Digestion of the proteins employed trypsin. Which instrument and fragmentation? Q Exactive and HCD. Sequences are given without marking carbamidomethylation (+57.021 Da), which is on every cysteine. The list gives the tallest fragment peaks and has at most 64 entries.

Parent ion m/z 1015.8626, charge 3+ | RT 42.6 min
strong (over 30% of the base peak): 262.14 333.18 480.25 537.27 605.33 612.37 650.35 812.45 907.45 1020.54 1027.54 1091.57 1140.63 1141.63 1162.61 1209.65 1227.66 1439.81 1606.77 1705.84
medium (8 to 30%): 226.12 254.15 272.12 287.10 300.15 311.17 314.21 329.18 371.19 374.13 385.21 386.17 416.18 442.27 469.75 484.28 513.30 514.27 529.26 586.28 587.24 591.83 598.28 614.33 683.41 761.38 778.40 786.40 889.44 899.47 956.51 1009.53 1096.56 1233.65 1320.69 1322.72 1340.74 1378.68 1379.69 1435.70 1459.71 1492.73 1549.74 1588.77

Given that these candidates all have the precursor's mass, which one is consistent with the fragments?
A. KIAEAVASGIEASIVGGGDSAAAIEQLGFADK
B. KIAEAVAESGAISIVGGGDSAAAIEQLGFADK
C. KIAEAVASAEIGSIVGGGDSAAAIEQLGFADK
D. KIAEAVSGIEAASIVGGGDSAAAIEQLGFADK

Option B, KIAEAVAESGAISIVGGGDSAAAIEQLGFADK. Matched b and y ion counts: 26 for A, 31 for B, 26 for C and 25 for D.

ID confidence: very strong
Identified fragments:
| m/z | ion |
|---|---|
| 537.27 | y5 |
| 907.45 | y8 |
| 1027.54 | b11 |
| 1606.77 | y17 |
| 1162.61 | y11 |
| 1091.57 | y10 |
| 1020.54 | y9 |
| 1209.65 | b13-H2O |
| 650.35 | y6 |
| 1141.63 | b12 13C |
| 612.37 | b6 |
| 1140.63 | b12 |
| 333.18 | y3 |
| 605.33 | b13-H2O++ |
| 1227.66 | b13 |
| 262.14 | y2 |
| 1705.84 | y18 |
| 812.45 | b8 |
| 480.25 | y4 |
| 1439.81 | b15 |
| 1549.74 | y16 |
| 371.19 | int. IEQ |
| 1320.69 | y13 |
| 956.51 | b10 |
| 1233.65 | y12 |
| 778.40 | y7 |
| 1340.74 | b14 |
| 614.33 | b13++ |
| 1322.72 | b14-H2O |
| 1492.73 | y15 |
| 287.10 | int. GGGD |
| 683.41 | b7 |
| 513.30 | b5 |
| 442.27 | b4 |
| 1435.70 | y14 |
| 514.27 | b11++ |
| 272.12 | int. AEA |
| 761.38 | y7-NH3 |
| 1588.77 | y17-H2O |
| 889.44 | y8-H2O |
| 469.75 | b10-H2O++ |
| 329.18 | int. SGAI |
| 899.47 | b9 |
| 385.21 | int. IAEA |
| 300.15 | int. EAV |
| 1009.53 | b11-H2O |
| 314.21 | int. ISI |
| 484.28 | int. IEQL |